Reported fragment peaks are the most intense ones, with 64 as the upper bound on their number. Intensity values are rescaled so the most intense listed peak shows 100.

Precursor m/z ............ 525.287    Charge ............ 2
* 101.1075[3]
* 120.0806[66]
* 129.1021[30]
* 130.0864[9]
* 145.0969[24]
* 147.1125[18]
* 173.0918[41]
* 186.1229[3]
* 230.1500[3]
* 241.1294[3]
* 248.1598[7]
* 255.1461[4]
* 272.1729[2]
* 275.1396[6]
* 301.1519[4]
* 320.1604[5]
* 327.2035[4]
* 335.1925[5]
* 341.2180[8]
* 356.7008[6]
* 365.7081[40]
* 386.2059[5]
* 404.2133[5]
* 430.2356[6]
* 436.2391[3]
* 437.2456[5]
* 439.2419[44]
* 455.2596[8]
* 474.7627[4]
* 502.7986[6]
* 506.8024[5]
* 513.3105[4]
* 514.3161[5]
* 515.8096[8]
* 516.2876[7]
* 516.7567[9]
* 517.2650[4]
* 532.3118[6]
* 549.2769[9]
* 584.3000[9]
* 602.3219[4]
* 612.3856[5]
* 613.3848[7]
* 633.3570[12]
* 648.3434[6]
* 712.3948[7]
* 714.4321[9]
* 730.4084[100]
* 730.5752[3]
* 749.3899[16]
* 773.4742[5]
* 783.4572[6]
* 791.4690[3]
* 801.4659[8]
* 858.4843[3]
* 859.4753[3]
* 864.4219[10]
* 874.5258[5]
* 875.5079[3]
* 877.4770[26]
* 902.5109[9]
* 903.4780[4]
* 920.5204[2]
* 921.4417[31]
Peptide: TAFPTKQEK, probability 0.99
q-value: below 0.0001
From protein: Ribonuclease R (rnr, B2UQL2)
Location: 738-746
Species: Akkermansia muciniphila
Precursor neutral mass: 1048.559 Da
Residues whose order the peaks leave open: Q7-E8
Matched peaks:
* 101.1075[3] [imm. K]
* 120.0806[66] [imm. F]
* 129.1021[30] [y1-H2O]
* 130.0864[9] [y1-NH3]
* 145.0969[24] [a2]
* 147.1125[18] [y1]
* 173.0918[41] [b2]
* 186.1229[3] [?]
* 230.1500[3] [internal TK]
* 241.1294[3] [?]
* 248.1598[7] [?]
* 255.1461[4] [?]
* 272.1729[2] [?]
* 275.1396[6] [?]
* 301.1519[4] [?]
* 320.1604[5] [b3]
* 327.2035[4] [internal PTK]
* 335.1925[5] [?]
* 341.2180[8] [?]
* 356.7008[6] [y6-H2O 2+]
* 365.7081[40] [y6 2+]
* 386.2059[5] [y3-H2O]
* 404.2133[5] [y3]
* 430.2356[6] [y7-H2O 2+]
* 436.2391[3] [?]
* 437.2456[5] [?]
* 439.2419[44] [y7 2+]
* 455.2596[8] [internal PTKQ]
* 474.7627[4] [y8 2+]
* 502.7986[6] [?]
* 506.8024[5] [?]
* 513.3105[4] [?]
* 514.3161[5] [?]
* 515.8096[8] [?]
* 516.2876[7] [?]
* 516.7567[9] [?]
* 517.2650[4] [?]
* 532.3118[6] [y4]
* 549.2769[9] [?]
* 584.3000[9] [internal PTKQE]
* 602.3219[4] [?]
* 612.3856[5] [?]
* 613.3848[7] [?]
* 633.3570[12] [y5]
* 648.3434[6] [?]
* 712.3948[7] [y6-H2O]
* 714.4321[9] [?]
* 730.4084[100] [y6]
* 730.5752[3] [?]
* 749.3899[16] [?]
* 773.4742[5] [?]
* 783.4572[6] [?]
* 791.4690[3] [?]
* 801.4659[8] [?]
* 858.4843[3] [?]
* 859.4753[3] [?]
* 864.4219[10] [?]
* 874.5258[5] [?]
* 875.5079[3] [?]
* 877.4770[26] [y7]
* 902.5109[9] [?]
* 903.4780[4] [?]
* 920.5204[2] [?]
* 921.4417[31] [?]
Probably co-isolated: KGDTVYNPR/2 at m/z 525.27, with 186.1229: b2; 272.1729: y2; 301.1519: b3; 549.2769: y4; 648.3434: y5; 749.3899: y6; 864.4219: y7; 921.4417: y8

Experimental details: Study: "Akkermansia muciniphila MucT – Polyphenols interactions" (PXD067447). This one is from Akkermansia muciniphila ATCC BAA-835. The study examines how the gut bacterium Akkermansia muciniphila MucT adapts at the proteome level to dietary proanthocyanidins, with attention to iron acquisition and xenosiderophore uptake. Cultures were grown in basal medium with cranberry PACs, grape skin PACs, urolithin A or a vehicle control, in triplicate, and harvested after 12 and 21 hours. Sample conditions: strain: MucT (ATCC BAA-835); material: cells; medium: basal medium; treatment: vehicle control; time: 21 h. Proteolytic enzyme: trypsin. Note that the data were acquired on Orbitrap Exploris 480 with HCD fragmentation.